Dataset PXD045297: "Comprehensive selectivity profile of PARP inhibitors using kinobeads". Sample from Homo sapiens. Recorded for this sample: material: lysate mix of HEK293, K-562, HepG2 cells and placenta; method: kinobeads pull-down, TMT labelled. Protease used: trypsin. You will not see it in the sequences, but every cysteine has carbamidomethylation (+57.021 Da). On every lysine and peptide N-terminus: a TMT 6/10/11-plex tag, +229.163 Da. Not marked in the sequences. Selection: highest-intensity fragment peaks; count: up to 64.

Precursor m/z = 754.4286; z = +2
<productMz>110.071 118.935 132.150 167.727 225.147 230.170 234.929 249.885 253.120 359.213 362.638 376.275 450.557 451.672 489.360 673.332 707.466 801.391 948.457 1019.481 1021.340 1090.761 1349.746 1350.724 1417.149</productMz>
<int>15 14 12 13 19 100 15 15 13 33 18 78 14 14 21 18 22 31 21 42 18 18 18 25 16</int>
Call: EEGQQFALK 0.99
Modified residues: only the fixed ones
Mass error: -1.4 ppm
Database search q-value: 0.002
From protein: Serine/threonine-protein kinase RIO2 (RIOK2, Q9BVS4)
Residues: 115-123
Assigned peaks:
- y1, 376.275
- y2, 489.360
- y4, 707.466
- b1, 359.213
- b4, 673.332
- b5, 801.391
- b6, 948.457
- b7, 1019.481
- cleaved tag, 230.170